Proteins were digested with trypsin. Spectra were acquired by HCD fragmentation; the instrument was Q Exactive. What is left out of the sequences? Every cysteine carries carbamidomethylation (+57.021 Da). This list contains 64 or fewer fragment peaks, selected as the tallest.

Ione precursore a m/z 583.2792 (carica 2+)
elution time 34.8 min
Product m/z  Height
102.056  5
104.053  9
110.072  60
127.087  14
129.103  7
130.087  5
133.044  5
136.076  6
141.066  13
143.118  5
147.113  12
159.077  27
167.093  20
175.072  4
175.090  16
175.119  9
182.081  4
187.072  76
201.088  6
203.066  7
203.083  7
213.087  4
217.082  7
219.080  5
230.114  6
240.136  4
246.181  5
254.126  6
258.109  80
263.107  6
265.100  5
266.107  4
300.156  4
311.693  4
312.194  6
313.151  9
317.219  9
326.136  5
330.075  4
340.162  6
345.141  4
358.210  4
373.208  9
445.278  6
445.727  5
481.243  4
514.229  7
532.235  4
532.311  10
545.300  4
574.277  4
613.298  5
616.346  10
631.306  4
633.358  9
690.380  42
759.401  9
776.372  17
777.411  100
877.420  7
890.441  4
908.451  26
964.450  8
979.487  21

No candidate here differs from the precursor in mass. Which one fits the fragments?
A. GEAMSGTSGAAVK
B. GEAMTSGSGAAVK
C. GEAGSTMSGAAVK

Option: A; peptide: GEAMSGTSGAAVK. Compare the matched b and y ions: 12 for A, 10 for B and 9 for C.

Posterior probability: 99%
Peak annotations:
imm E	102.056
imm M	104.053
y(1)-H2O	129.103
y(1)-NH3	130.087
y(1)	147.113
a(2)	159.077
b(2)	187.072
int. EA	201.088
int. MS	219.080
a(3)	230.114
y(2)	246.181
b(3)	258.109
y(3)	317.219
y(5)	445.278
y(10)-H2O++	445.727
y(11)-H2O++	481.243
y(6)	532.311
precursor-H2O++	574.277
y(7)	633.358
y(8)	690.380
y(9)-H2O	759.401
y(9)	777.411
y(10)-H2O	890.441
y(10)	908.451
y(11)	979.487